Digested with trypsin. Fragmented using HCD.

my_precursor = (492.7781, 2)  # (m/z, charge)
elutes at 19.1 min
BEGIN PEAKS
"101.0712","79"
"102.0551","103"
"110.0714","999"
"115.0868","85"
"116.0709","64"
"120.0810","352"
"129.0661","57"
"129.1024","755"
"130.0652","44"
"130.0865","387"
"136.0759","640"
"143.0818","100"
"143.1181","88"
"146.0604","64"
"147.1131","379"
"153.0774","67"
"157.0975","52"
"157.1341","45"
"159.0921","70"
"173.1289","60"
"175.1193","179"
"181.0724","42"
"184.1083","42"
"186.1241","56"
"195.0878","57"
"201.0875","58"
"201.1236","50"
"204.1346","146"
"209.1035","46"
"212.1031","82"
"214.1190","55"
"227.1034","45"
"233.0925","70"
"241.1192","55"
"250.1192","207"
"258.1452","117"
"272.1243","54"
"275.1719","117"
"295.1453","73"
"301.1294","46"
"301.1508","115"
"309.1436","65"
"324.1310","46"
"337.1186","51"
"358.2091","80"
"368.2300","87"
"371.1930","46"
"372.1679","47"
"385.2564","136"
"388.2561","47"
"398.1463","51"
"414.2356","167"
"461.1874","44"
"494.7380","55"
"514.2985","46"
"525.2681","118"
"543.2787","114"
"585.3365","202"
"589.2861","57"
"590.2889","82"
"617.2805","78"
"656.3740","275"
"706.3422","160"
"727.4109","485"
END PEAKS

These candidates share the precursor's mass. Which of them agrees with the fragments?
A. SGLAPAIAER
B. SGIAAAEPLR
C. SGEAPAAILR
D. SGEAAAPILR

It's B: SGIAAAEPLR. Ion types: b and y; matched: 4 for A, 7 for B, 1 for C and 1 for D.

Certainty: 0.99
Assigned peaks: 102.0551: Imm-E, 175.1193: y1, 258.1452: b3, 368.2300: y3-17, 385.2564: y3, 514.2985: y4, 585.3365: y5, 656.3740: y6, 727.4109: y7